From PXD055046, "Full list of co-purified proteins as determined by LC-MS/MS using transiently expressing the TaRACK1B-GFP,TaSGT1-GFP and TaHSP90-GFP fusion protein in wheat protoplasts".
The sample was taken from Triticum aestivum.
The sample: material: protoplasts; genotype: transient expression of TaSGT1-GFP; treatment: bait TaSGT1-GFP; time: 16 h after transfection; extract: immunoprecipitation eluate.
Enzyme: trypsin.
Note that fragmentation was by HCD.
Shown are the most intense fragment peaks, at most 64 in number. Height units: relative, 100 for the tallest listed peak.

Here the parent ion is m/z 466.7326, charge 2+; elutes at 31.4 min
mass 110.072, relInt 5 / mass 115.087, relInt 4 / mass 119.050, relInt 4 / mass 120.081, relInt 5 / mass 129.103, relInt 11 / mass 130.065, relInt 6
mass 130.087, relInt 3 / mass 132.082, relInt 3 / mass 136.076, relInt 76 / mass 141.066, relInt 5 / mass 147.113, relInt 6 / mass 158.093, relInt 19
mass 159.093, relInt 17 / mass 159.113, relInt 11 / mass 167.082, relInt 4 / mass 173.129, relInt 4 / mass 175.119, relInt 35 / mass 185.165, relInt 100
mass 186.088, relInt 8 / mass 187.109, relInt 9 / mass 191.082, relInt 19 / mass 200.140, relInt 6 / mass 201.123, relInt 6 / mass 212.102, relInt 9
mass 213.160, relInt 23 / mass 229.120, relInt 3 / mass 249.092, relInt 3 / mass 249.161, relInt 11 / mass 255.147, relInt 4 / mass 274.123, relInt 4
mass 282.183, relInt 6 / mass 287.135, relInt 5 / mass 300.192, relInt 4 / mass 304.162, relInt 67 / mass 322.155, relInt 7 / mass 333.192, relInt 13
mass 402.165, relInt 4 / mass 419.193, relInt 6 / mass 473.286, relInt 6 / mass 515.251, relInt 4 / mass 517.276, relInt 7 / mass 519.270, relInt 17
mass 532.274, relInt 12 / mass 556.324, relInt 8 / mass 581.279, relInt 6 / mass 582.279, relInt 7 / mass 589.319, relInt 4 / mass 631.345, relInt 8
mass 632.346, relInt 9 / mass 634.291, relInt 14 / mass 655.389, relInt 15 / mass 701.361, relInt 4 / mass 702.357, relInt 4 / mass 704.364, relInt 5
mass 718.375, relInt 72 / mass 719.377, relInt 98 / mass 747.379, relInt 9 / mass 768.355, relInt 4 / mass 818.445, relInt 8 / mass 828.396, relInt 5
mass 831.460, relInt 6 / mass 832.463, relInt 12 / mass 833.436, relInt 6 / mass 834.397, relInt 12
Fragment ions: y1 175.119, y3 333.192, y4 519.270, y5 634.291, y6 747.379, b2 186.088, a2 158.093, immonium W 159.093
Interpretation: NALDWASR, probability 0.45 / NAIDWASR, probability 0.45